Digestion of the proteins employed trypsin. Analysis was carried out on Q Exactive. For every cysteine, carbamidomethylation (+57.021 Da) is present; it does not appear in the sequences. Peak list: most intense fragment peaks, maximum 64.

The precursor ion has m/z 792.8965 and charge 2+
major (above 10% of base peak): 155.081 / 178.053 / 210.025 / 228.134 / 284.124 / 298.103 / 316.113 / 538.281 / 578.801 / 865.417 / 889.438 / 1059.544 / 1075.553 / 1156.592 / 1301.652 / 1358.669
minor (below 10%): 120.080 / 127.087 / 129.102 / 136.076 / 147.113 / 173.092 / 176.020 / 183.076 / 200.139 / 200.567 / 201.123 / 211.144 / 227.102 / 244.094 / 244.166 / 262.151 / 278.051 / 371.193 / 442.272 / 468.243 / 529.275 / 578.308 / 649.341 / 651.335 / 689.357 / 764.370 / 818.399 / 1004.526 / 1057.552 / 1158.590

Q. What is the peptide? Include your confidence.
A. EADLPGIAEQIGESR [firm, 99%]

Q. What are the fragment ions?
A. 127.09: int PG-CO, 155.08: int PG, 173.09: a2, 183.08: b2-H2O, 211.14: int LP, 262.15: y2, 298.10: b3-H2O, 316.11: b3, 371.19: int EQI, 468.24: int PGIAE, 578.80: y11^2+, 689.36: y6, 818.40: y7, 889.44: y8, 1059.54: y10, 1156.59: y11

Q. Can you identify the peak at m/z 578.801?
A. At m/z 578.801: y11^2+, corresponding to the last 11 residues (PGIAEQIGESR), charge 2+.